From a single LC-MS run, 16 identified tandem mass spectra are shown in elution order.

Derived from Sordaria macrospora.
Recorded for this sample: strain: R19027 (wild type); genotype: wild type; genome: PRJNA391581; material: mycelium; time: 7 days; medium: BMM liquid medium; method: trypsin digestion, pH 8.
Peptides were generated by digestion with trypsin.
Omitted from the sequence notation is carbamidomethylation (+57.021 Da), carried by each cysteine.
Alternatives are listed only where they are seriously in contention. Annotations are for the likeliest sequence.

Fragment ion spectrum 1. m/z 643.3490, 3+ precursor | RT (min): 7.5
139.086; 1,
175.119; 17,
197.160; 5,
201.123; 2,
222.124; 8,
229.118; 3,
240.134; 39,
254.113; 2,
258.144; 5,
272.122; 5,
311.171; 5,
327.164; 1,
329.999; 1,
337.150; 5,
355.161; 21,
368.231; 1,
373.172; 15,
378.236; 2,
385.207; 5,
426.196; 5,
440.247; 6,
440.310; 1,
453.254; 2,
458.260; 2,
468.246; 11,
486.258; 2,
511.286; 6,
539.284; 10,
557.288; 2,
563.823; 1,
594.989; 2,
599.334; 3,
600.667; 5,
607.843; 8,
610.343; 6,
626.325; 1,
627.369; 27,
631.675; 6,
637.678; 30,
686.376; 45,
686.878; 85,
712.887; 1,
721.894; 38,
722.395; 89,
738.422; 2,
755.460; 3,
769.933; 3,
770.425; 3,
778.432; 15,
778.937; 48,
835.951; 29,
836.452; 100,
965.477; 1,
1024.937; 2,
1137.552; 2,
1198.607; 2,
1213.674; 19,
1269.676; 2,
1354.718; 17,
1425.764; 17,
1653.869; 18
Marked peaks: 175.119 is y1, 627.369 is y6, 755.460 is y7, 378.236 is y7^2, 563.823 is y11^2, 1213.674 is y12, 686.376 is y14^2, 721.894 is y15^2, 778.432 is y16^2, 835.951 is y17^2, 258.144 is b2, 373.172 is b3, 486.258 is b4, 557.288 is b5, 610.343 is y6-NH3, 1354.718 is y14-NH3, 1425.764 is y15-NH3, 712.887 is y15-H2O^2, 769.933 is y16-NH3^2, 1653.869 is y17-NH3, 240.134 is b2-H2O, 355.161 is b3-H2O, 468.246 is b4-H2O, 539.284 is b5-H2O, 458.260 is a4, 637.678 is p-NH3^3, 201.123 is int DL-CO, 229.118 is int DL, 368.231 is int KPAA, 453.254 is int PAAGR
Candidate: EKDLASASSNAVKPAAGRR 99%

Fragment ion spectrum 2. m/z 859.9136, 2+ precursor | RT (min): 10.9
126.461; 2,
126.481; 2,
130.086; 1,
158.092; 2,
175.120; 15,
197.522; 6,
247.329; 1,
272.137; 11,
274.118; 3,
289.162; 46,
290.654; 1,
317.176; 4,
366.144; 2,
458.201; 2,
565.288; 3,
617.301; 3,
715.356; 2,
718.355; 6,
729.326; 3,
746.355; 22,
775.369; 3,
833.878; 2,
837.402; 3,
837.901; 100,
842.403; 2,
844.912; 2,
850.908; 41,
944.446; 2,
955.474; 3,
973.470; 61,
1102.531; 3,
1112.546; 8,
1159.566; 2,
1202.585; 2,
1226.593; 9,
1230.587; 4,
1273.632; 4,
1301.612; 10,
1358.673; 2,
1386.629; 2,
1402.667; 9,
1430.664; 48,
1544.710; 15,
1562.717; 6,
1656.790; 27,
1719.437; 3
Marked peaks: 175.120 is y1, 289.162 is y2, 617.301 is y6, 718.355 is y7, 775.369 is y8, 973.470 is y10, 565.288 is y11^2, 715.356 is y13^2, 746.355 is b6, 944.446 is b8, 1102.531 is b10, 1159.566 is b11, 1230.587 is b12, 1301.612 is b13, 1430.664 is b14, 1544.710 is b15, 158.092 is y1-NH3, 272.137 is y2-NH3, 955.474 is y10-H2O, 1112.546 is y11-NH3, 1226.593 is y12-NH3, 458.201 is b4-H2O, 729.326 is b6-NH3, 1202.585 is a12, 1273.632 is a13, 1402.667 is a14, 850.908 is p-H2O^2, 274.118 is int SW
Candidate: TTSWNRPTGTGAAENR 99%

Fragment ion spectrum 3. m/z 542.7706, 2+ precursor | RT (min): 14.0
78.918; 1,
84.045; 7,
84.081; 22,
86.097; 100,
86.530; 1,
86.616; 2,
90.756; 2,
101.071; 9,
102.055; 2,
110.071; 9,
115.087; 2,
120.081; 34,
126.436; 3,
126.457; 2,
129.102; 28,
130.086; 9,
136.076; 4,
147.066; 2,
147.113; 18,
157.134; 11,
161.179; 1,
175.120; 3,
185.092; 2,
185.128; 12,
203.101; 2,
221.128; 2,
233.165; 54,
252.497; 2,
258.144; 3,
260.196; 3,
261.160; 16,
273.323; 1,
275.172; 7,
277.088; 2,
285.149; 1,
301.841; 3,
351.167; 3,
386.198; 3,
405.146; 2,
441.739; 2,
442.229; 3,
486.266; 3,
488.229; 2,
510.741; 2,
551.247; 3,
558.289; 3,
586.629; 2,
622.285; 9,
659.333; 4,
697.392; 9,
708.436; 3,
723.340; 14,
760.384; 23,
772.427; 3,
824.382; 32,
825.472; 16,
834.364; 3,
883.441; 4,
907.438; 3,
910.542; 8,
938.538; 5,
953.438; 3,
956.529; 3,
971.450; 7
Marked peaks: 147.113 is y1, 275.172 is y2, 551.247 is y4, 622.285 is y5, 723.340 is y6, 824.382 is y7, 971.450 is y8, 261.160 is b2, 129.102 is y1-H2O, 130.086 is y1-NH3, 258.144 is y2-NH3, 558.289 is y5-CH4SO, 659.333 is y6-CH4SO, 760.384 is y7-CH4SO, 953.438 is y8-H2O, 233.165 is a2, 185.092 is int TT-H2O, 203.101 is int TT, 277.088 is int M[Oxidation]E, 405.146 is int M[Oxidation]EQ, 84.045 is immonium E-H2O, 84.081 is immonium K-NH3, 86.097 is immonium L/I, 101.071 is immonium Q, 102.055 is immonium E, 120.081 is immonium F
Candidate: IFTTAM[Oxidation]EQK 99%

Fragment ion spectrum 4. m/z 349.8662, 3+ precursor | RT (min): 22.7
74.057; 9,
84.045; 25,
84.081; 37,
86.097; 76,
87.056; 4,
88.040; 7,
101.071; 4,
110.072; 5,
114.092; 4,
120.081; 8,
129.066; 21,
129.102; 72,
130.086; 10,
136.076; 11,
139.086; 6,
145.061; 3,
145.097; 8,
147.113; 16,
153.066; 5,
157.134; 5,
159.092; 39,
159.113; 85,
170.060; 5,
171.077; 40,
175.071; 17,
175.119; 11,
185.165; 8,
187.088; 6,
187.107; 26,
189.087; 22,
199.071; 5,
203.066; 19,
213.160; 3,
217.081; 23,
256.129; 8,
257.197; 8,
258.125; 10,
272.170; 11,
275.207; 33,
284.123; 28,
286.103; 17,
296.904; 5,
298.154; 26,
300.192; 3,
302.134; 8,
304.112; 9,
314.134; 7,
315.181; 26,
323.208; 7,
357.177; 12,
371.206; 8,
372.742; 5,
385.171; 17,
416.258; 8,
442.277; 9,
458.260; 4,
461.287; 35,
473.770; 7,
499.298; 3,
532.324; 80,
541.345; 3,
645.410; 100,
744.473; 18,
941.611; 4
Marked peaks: 147.113 is y1, 275.207 is y2, 461.287 is y3, 532.324 is y4, 645.410 is y5, 323.208 is y5^2, 744.473 is y6, 372.742 is y6^2, 416.258 is y7^2, 473.770 is y8^2, 217.081 is b2, 304.112 is b3, 129.102 is y1-H2O, 130.086 is y1-NH3, 257.197 is y2-H2O, 199.071 is b2-H2O, 286.103 is b3-H2O, 385.171 is b4-H2O, 189.087 is a2, 159.113 is int SV-CO, 175.071 is int DS-CO, 185.165 is int VL-CO, 187.107 is int SV, 203.066 is int DS, 213.160 is int VL, 258.125 is int AW, 284.123 is int DSV-H2O, 300.192 is int SVL, 302.134 is int DSV, 315.181 is int WK, 371.206 is int LAW, 84.081 is immonium K-NH3, 86.097 is immonium L/I, 88.040 is immonium D, 159.092 is immonium W
Candidate: TDSVLAWKK 99%

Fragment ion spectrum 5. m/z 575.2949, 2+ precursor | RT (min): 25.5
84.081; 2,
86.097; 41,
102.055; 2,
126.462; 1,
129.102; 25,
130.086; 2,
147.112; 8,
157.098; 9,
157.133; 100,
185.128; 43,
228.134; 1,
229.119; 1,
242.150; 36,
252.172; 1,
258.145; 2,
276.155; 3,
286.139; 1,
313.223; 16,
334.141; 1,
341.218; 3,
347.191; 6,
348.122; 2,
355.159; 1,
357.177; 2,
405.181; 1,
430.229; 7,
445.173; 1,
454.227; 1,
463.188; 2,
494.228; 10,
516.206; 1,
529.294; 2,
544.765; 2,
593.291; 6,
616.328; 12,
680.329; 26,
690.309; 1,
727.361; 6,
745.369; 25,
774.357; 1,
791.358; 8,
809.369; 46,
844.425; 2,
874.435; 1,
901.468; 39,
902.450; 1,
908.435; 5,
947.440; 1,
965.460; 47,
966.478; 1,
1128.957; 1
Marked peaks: 147.112 is y1, 276.155 is y2, 347.191 is y3, 494.228 is y4, 593.291 is y5, 680.329 is y6, 809.369 is y7, 908.435 is y8, 965.460 is y9, 185.128 is b2, 242.150 is b3, 341.218 is b4, 874.435 is b9, 129.102 is y1-H2O, 130.086 is y1-NH3, 258.145 is y2-H2O, 430.229 is y4-CH4SO, 529.294 is y5-CH4SO, 616.328 is y6-CH4SO, 745.369 is y7-CH4SO, 791.358 is y7-H2O, 901.468 is y9-CH4SO, 947.440 is y9-H2O, 157.133 is a2, 313.223 is a4, 157.098 is int GV, 229.119 is int VE, 286.139 is int GVE, 334.141 is int SVM[Oxidation], 348.122 is int M[Oxidation]AE, 405.181 is int SVM[Oxidation]A, 463.188 is int ESVM[Oxidation], 84.081 is immonium K-NH3, 86.097 is immonium L/I, 102.055 is immonium E
Candidate: ALGVESVM[Oxidation]AEK 99%

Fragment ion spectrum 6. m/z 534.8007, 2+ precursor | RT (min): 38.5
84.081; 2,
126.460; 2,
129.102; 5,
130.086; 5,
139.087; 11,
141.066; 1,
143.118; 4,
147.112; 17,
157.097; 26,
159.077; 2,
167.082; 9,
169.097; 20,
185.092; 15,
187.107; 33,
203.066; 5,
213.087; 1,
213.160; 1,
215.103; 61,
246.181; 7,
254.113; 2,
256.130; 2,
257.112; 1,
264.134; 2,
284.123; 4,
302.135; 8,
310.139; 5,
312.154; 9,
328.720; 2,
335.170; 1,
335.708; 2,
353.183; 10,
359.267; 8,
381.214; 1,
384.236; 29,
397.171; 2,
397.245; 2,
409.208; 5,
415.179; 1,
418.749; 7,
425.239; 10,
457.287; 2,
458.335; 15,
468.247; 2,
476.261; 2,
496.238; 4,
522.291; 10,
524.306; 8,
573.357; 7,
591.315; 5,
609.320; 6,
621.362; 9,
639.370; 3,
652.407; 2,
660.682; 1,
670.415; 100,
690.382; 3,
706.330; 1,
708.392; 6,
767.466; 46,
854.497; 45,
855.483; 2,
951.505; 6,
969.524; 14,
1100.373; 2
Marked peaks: 147.112 is y1, 246.181 is y2, 359.267 is y3, 458.335 is y4, 573.357 is y5, 670.415 is y6, 335.708 is y6^2, 767.466 is y7, 384.236 is y7^2, 854.497 is y8, 969.524 is y9, 215.103 is b2, 302.135 is b3, 496.238 is b5, 129.102 is y1-H2O, 130.086 is y1-NH3, 652.407 is y6-H2O, 418.749 is y8-H2O^2, 951.505 is y9-H2O, 476.261 is y9-H2O^2, 284.123 is b3-H2O, 187.107 is a2, 468.247 is a5, 157.097 is int SP-CO, 167.082 is int SP-H2O, 185.092 is int SP, 203.066 is int DS, 213.087 is int PD, 213.160 is int VL, 310.139 is int PPD, 312.154 is int PDV, 397.171 is int DSPP, 409.208 is int PPDV, 425.239 is int PDVL, 522.291 is int PPDVL, 524.306 is int PDVLV, 621.362 is int PPDVLV, 84.081 is immonium K-NH3
Candidate: VDSPPDVLVK 99%

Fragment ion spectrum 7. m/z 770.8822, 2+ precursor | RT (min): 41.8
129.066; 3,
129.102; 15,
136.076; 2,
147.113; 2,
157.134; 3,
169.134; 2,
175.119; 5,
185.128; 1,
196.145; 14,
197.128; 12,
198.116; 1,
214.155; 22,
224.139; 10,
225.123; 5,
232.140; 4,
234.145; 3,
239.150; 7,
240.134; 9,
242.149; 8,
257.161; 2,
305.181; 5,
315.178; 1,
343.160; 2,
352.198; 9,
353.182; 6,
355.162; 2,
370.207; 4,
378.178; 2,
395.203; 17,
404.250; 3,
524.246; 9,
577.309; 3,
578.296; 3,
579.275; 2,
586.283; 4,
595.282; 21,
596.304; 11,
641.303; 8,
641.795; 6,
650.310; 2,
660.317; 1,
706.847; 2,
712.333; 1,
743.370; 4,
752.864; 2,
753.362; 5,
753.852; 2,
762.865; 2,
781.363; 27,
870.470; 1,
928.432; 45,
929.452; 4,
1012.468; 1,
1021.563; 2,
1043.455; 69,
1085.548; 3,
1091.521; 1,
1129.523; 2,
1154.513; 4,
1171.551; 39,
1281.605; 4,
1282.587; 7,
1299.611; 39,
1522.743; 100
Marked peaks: 175.119 is y1, 232.140 is y2, 395.203 is y3, 524.246 is y4, 595.282 is y5, 781.363 is y6, 928.432 is y7, 1043.455 is y8, 1171.551 is y9, 586.283 is y9^2, 1299.611 is y10, 650.310 is y10^2, 706.847 is y11^2, 242.149 is b2, 370.207 is b3, 378.178 is y3-NH3, 1281.605 is y10-H2O, 1282.587 is y10-NH3, 641.303 is y10-H2O^2, 641.795 is y10-NH3^2, 224.139 is b2-H2O, 225.123 is b2-NH3, 352.198 is b3-H2O, 353.182 is b3-NH3, 596.304 is b5-NH3, 743.370 is b6-NH3, 929.452 is b7-NH3, 1129.523 is b9-NH3, 214.155 is a2, 257.161 is int QK, 136.076 is immonium Y
Candidate: QIQKDFWAEYGR 99%

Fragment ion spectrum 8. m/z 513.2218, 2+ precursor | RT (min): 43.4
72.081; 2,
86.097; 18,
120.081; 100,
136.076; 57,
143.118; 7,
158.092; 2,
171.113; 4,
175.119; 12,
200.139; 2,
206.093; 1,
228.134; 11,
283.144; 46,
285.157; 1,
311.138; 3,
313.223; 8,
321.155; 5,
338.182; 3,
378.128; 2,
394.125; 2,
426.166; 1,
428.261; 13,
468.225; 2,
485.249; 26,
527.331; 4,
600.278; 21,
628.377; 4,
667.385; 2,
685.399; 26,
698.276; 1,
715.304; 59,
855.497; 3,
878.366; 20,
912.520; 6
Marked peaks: 175.119 is y1, 338.182 is y2, 485.249 is y3, 600.278 is y4, 715.304 is y5, 878.366 is y6, 311.138 is b2, 426.166 is b3, 158.092 is y1-NH3, 321.155 is y2-NH3, 468.225 is y3-NH3, 698.276 is y5-NH3, 283.144 is a2, 378.128 is int DDF, 394.125 is int YDD, 120.081 is immonium F, 136.076 is immonium Y
Candidate: FYDDFYR 99%

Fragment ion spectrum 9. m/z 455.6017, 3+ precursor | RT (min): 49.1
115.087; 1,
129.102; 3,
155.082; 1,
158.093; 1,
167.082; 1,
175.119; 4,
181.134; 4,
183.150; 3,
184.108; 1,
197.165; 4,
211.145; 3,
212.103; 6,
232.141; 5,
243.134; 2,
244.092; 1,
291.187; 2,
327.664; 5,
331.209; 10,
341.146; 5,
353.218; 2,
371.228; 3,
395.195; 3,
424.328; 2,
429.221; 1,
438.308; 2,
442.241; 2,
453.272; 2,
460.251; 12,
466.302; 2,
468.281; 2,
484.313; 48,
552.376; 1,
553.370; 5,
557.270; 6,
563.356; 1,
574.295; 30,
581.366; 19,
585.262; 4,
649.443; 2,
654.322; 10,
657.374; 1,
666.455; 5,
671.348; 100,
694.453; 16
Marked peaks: 175.119 is y1, 232.141 is y2, 331.209 is y3, 460.251 is y4, 574.295 is y5, 671.348 is y6, 371.228 is b3, 484.313 is b4, 581.366 is b5, 291.187 is b5^2, 694.453 is b6, 453.272 is b8^2, 158.093 is y1-NH3, 442.241 is y4-H2O, 557.270 is y5-NH3, 654.322 is y6-NH3, 327.664 is y6-NH3^2, 353.218 is b3-H2O, 466.302 is b4-H2O, 563.356 is b5-H2O, 553.370 is a5, 666.455 is a6, 183.150 is int IP-CO, 184.108 is int PN-CO, 211.145 is int IP, 212.103 is int PN, 243.134 is int IE, 244.092 is int NE, 341.146 is int PNE
Candidate: KIEIPLPNEVGR 99%

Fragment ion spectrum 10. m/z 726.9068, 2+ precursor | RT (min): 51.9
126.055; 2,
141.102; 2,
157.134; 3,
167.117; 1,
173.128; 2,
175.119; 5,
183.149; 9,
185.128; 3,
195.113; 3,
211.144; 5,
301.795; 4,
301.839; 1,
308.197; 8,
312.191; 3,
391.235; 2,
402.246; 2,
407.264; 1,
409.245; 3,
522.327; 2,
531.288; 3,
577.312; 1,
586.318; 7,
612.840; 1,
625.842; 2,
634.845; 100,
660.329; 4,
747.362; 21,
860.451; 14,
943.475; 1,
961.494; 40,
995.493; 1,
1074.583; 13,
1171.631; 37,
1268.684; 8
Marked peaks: 175.119 is y1, 402.246 is y3, 531.288 is y4, 660.329 is y5, 747.362 is y6, 860.451 is y7, 961.494 is y8, 1074.583 is y9, 1171.631 is y10, 586.318 is y10^2, 1268.684 is y11, 634.845 is y11^2, 185.128 is b2, 943.475 is y8-H2O, 577.312 is y10-H2O^2, 625.842 is y11-H2O^2, 167.117 is b2-H2O, 157.134 is a2, 183.149 is int PI-CO, 195.113 is int PP, 211.144 is int PI, 308.197 is int PPI, 312.191 is int PIT, 409.245 is int PPIT, 522.327 is int PPITI
Candidate: IAPPITISEEQVR 99%

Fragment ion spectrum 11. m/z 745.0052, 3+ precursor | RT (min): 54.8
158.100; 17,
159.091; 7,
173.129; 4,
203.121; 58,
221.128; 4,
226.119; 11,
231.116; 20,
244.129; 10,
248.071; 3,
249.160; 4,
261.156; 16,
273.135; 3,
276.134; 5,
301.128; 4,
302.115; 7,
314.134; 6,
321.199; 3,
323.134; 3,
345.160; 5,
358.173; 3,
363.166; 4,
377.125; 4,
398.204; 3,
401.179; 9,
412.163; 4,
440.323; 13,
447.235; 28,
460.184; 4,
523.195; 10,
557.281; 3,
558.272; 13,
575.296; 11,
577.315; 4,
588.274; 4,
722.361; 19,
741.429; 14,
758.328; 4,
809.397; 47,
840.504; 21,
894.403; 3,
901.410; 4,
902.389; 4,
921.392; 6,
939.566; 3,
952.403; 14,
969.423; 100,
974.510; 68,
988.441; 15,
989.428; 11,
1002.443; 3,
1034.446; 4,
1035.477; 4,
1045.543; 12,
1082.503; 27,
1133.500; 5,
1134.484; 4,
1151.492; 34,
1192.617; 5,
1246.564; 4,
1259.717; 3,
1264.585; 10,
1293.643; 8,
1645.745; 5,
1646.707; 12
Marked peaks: 261.156 is y2, 447.235 is y3, 575.296 is y4, 722.361 is y5, 809.397 is y6, 969.423 is y7, 1082.503 is y8, 1645.745 is y13, 231.116 is b2, 345.160 is b3, 460.184 is b4, 588.274 is b5, 901.410 is b8, 988.441 is b9, 1151.492 is b10, 1264.585 is b11, 244.129 is y2-NH3, 557.281 is y4-H2O, 558.272 is y4-NH3, 952.403 is y7-NH3, 1133.500 is b10-H2O, 1134.484 is b10-NH3, 1246.564 is b11-H2O, 203.121 is a2, 248.071 is int CS, 273.135 is int WN-CO, 276.134 is int FQ, 301.128 is int WN, 314.134 is int PTD, 358.173 is int NDK, 363.166 is int SFQ, 523.195 is int CSFQ, 159.091 is immonium W
Candidate: MVNDKPTDSYLCSFQWNK 99%

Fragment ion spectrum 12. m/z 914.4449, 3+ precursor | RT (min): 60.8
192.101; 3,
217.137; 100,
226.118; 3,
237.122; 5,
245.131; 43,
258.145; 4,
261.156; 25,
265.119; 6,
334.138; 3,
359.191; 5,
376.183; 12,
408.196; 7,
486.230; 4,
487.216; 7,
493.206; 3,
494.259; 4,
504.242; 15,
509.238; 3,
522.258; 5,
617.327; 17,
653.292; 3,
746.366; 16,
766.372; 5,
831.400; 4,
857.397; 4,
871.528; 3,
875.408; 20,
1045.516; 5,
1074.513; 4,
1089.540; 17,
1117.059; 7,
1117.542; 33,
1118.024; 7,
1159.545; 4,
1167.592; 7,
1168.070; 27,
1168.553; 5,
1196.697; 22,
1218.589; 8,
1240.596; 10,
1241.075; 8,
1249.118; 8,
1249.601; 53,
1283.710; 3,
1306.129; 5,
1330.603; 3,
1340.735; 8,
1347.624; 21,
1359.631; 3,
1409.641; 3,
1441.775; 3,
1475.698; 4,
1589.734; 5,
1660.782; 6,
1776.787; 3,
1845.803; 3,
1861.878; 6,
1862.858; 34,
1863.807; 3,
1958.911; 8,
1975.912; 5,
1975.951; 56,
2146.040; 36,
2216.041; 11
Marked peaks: 261.156 is y2, 376.183 is y3, 504.242 is y4, 617.327 is y5, 746.366 is y6, 875.408 is y7, 1089.540 is y9, 1218.589 is y10, 1347.624 is y11, 1475.698 is y12, 1589.734 is y13, 1660.782 is y14, 1862.858 is y16, 1975.951 is y17, 2146.040 is y19, 1117.059 is y20^2, 1167.592 is y21^2, 1249.118 is y22^2, 245.131 is b2, 408.196 is b3, 509.238 is b4, 653.292 is b6, 766.372 is b7, 1241.075 is b22^2, 486.230 is y4-H2O, 487.216 is y4-NH3, 857.397 is y7-H2O, 1330.603 is y11-NH3, 1845.803 is y16-NH3, 1958.911 is y17-NH3, 2216.041 is y20-NH3, 1240.596 is y22-NH3^2, 1249.601 is b12-NH3, 217.137 is a2, 237.122 is int YT-CO, 258.145 is int KE, 265.119 is int YT, 359.191 is int TSGI
Candidate: MIYTSGIISDANKEETLEELQDNK 99%

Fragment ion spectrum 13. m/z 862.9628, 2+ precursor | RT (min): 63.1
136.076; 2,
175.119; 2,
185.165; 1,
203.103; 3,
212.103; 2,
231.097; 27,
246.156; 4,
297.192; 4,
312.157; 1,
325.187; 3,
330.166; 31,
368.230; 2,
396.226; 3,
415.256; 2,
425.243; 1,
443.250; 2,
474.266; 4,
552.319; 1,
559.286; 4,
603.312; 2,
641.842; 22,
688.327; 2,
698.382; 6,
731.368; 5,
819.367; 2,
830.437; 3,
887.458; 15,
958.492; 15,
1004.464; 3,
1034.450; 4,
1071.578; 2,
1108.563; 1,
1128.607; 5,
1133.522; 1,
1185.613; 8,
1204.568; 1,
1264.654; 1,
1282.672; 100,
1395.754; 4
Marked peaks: 175.119 is y1, 474.266 is y4, 603.312 is y5, 731.368 is y6, 830.437 is y7, 887.458 is y8, 958.492 is y9, 1071.578 is y10, 1128.607 is y11, 1185.613 is y12, 1282.672 is y13, 641.842 is y13^2, 1395.754 is y14, 698.382 is y14^2, 231.097 is b2, 330.166 is b3, 443.250 is b4, 1264.654 is y13-H2O, 312.157 is b3-H2O, 425.243 is b4-H2O, 203.103 is a2, 415.256 is a4, 212.103 is int PGG, 325.187 is int LPGG, 396.226 is int PGGLA
Candidate: TEVLPGGLAGVQEGLER 99%

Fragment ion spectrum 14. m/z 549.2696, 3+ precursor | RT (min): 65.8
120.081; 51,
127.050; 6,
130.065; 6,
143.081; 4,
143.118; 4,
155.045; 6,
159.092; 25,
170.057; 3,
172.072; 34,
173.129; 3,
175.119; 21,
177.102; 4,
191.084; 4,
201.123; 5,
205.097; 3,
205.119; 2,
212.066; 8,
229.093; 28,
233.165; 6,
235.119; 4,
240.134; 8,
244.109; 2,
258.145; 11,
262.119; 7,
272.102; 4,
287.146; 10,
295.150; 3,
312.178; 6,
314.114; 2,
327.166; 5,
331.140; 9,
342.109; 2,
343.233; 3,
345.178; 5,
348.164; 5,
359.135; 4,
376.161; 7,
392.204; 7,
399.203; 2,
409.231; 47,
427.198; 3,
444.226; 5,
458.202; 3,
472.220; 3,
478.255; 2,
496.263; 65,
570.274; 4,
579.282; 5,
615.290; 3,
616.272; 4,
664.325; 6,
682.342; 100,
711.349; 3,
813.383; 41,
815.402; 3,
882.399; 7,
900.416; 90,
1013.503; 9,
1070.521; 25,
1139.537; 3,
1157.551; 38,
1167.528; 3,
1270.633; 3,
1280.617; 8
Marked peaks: 175.119 is y1, 312.178 is y2, 409.231 is y3, 205.119 is y3^2, 496.263 is y4, 682.342 is y5, 813.383 is y6, 900.416 is y7, 1013.503 is y8, 1070.521 is y9, 1157.551 is y10, 579.282 is y10^2, 1270.633 is y11, 172.072 is b2, 229.093 is b3, 376.161 is b4, 295.150 is y2-NH3, 392.204 is y3-NH3, 478.255 is y4-H2O, 882.399 is y7-H2O, 1139.537 is y10-H2O, 570.274 is y10-H2O^2, 155.045 is b2-NH3, 212.066 is b3-NH3, 359.135 is b4-NH3, 472.220 is b5-NH3, 615.290 is b7-H2O, 616.272 is b7-NH3, 815.402 is b9-H2O, 348.164 is a4, 173.129 is int LS-CO, 177.102 is int GF-CO, 201.123 is int LS, 205.097 is int GF, 235.119 is int PH, 240.134 is int LSG-H2O, 258.145 is int LSG, 262.119 is int GGF, 345.178 is int SGLS, 120.081 is immonium F, 159.092 is immonium W
Candidate: NGGFLSGLSMWSPHR 99%

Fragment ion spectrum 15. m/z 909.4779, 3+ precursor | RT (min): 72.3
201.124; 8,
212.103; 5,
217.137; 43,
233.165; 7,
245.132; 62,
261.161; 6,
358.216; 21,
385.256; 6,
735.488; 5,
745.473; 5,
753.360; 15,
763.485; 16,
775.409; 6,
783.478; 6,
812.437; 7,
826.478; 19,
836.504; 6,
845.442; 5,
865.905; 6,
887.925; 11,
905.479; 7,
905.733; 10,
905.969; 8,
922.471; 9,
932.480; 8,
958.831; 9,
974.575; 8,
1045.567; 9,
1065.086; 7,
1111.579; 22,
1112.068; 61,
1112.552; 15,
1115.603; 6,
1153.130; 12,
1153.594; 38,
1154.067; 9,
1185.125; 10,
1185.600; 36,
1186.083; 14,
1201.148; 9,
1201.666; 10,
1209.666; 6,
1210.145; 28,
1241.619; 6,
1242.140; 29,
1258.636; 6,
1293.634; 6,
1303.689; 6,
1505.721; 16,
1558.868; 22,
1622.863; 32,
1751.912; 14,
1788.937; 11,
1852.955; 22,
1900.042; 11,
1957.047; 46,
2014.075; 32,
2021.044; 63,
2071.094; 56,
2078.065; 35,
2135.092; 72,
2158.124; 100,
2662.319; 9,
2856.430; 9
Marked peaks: 385.256 is y3, 783.478 is y6, 1622.863 is y15, 1751.912 is y16, 1852.955 is y17, 2021.044 is y19, 2078.065 is y20, 2135.092 is y21, 245.132 is b2, 358.216 is b3, 1558.868 is y15-CH4SO, 1957.047 is y19-CH4SO, 2014.075 is y20-CH4SO, 2071.094 is y21-CH4SO, 2158.124 is y22-CH4SO, 217.137 is a2, 212.103 is int GGP
Candidate: IMLFSGGPATEGPGM[Oxidation]VVGPELREPIR 90%

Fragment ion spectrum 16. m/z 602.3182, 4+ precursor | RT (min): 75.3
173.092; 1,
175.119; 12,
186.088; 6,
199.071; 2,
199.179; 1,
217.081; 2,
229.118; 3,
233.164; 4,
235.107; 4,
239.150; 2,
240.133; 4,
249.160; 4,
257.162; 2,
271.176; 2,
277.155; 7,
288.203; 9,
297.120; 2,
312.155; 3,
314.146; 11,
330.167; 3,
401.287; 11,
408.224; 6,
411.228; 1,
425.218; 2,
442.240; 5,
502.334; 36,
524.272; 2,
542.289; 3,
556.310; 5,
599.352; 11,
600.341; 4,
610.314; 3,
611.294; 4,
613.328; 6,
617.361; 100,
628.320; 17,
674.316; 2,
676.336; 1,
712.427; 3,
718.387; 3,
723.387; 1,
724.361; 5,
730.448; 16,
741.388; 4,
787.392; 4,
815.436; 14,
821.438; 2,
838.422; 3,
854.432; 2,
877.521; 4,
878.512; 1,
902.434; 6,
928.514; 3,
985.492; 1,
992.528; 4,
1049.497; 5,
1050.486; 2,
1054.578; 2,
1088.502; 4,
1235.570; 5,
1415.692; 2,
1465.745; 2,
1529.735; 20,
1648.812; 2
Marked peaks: 175.119 is y1, 288.203 is y2, 401.287 is y3, 502.334 is y4, 617.361 is y5, 730.448 is y6, 877.521 is y7, 186.088 is b2, 314.146 is b3, 442.240 is b4, 628.320 is b5, 1529.735 is b13, 271.176 is y2-NH3, 599.352 is y5-H2O, 297.120 is b3-NH3, 425.218 is b4-NH3, 610.314 is b5-H2O, 611.294 is b5-NH3, 1465.745 is b13-CH4SO, 173.092 is int TA, 199.071 is int DT-H2O, 217.081 is int DT, 229.118 is int LD, 257.162 is int QK, 312.155 is int IDT-H2O, 330.167 is int IDT, 674.316 is int PEKM[Oxidation]TA
Candidate: NAQKWPEKM[Oxidation]TALDFIDTLIR 99%